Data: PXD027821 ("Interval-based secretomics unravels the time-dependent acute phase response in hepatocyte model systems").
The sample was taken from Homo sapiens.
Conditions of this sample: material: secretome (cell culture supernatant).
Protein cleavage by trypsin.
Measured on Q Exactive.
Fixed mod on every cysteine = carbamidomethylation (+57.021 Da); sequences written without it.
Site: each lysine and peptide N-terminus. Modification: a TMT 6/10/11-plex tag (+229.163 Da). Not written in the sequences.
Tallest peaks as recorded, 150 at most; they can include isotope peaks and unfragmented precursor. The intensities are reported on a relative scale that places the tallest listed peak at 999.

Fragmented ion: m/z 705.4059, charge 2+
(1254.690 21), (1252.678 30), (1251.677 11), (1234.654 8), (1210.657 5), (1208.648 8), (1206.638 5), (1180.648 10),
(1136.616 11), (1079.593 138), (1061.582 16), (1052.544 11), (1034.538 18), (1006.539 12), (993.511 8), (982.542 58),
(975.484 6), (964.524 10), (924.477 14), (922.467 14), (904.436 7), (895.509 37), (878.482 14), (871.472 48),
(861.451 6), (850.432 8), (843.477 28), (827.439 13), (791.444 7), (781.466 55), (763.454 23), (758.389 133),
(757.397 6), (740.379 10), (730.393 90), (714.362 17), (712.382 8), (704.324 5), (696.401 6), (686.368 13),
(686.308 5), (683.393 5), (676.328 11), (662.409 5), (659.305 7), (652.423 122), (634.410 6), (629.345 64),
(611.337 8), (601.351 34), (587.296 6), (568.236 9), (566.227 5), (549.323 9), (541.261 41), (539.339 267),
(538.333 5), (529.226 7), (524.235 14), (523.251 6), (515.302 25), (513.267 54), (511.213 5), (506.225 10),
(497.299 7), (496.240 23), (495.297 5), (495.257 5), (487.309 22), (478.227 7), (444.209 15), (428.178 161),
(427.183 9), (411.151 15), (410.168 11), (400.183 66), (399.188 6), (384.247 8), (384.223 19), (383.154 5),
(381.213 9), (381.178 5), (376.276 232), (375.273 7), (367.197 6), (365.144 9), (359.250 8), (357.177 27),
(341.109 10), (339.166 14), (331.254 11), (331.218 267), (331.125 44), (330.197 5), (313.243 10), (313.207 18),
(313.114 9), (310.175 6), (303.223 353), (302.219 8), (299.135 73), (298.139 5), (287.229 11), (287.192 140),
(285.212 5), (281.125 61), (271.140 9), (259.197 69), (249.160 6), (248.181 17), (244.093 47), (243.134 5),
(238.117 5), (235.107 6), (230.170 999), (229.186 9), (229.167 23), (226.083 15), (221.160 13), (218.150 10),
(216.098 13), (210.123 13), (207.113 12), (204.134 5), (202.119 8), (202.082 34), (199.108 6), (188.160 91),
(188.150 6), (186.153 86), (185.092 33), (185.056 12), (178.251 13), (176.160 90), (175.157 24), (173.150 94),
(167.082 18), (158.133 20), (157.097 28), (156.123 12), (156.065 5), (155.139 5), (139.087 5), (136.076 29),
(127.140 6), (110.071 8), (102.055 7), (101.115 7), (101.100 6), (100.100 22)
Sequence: TPSNELYK, 99%
Calculated monoisotopic mass: 1408.7968 Da; Mass error: +0.3 ppm; Intensity explained: 67%; Cleavages seen: 7 of 7; Protein match: Programmed cell death 6-interacting protein (PDCD6IP, Q8WUM4); Protein's organism: Homo sapiens; Observed mass: 1408.797 Da; Order taken from the database: none
Labelled peaks:
tag ion: 230.170
a(1)+: 303.223
y(2)+: 539.339
b(1)+: 331.218
y(1)+: 376.276
int(PSNE): 428.178
y(7)+: 1079.593
b(5)+: 758.389
y(3)+: 652.423
a(5)+: 730.393
int(PSN): 299.135
b(4)+: 629.345
int(PSN-H2O): 281.125
y(6)+: 982.542
y(4)+: 781.466
b(6)+: 871.472
int(SNE): 331.125
int(PSNEL): 541.261
y(5)+: 895.509
a(4)+: 601.351
imm Y: 136.076
a(6)+: 843.477
int(NEL): 357.177
b(3)+: 515.302
y(4)-H2O+: 763.454
a(3)+: 487.309
b(7)+: 1034.538
y(7)-H2O+: 1061.582
int(SNEL): 444.209
y(5)-NH3+: 878.482
int(NEL-H2O): 339.166
a(7)+: 1006.539
y(6)-H2O+: 964.524
b(5)-H2O+: 740.379
int(SNE-H2O): 313.114
b(4)-H2O+: 611.337
y(1)-NH3+: 359.250
imm E: 102.055
y(3)-H2O+: 634.410
precursor-H2O++: 696.401
reporter: 127.140
int(PSNELY): 704.324